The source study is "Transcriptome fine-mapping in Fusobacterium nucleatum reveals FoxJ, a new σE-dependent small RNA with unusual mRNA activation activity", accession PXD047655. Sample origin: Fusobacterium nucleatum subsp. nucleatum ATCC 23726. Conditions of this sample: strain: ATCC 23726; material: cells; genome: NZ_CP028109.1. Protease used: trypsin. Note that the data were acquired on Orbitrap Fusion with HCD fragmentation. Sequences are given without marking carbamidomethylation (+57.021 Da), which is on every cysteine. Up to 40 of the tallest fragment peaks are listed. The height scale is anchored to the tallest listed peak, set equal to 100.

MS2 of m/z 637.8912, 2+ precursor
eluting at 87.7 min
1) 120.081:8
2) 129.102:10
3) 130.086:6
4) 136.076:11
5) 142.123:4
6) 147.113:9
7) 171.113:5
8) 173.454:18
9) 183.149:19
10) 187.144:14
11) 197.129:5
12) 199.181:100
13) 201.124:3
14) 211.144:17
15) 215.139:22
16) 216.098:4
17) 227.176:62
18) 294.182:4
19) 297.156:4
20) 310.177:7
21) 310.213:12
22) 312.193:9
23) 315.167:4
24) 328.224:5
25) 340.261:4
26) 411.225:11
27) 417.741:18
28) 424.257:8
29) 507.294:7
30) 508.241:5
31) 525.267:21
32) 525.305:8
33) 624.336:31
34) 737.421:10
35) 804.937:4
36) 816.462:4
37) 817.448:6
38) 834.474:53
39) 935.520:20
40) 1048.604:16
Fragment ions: [(147.113, "y1"), (310.177, "y2"), (411.225, "y3"), (525.267, "y4"), (624.336, "y5"), (737.421, "y6"), (834.474, "y7"), (417.741, "y7^2"), (935.520, "y8"), (1048.604, "y9"), (227.176, "b2"), (340.261, "b3"), (129.102, "y1-18"), (130.086, "y1-17"), (508.241, "y4-17"), (816.462, "y7-18"), (817.448, "y7-17"), (199.181, "a2"), (183.149, "internal PI-28"), (187.144, "internal IT-28"), (197.129, "internal IT-18"), (211.144, "internal PI"), (215.139, "internal IT"), (216.098, "internal NT"), (294.182, "internal ITP-18"), (297.156, "internal VNT-18"), (310.213, "internal PIV"), (312.193, "internal ITP"), (315.167, "internal VNT"), (328.224, "internal IIT"), (424.257, "internal PIVN"), (525.305, "internal PIVNT"), (136.076, "imm. Y")]
Peptide candidates:
  LIITPIVNTYK [70%]
  LLITPIVNTYK [25%]
The sequence fits with Ile and with Leu.
Precursor neutral mass: 1273.768 Da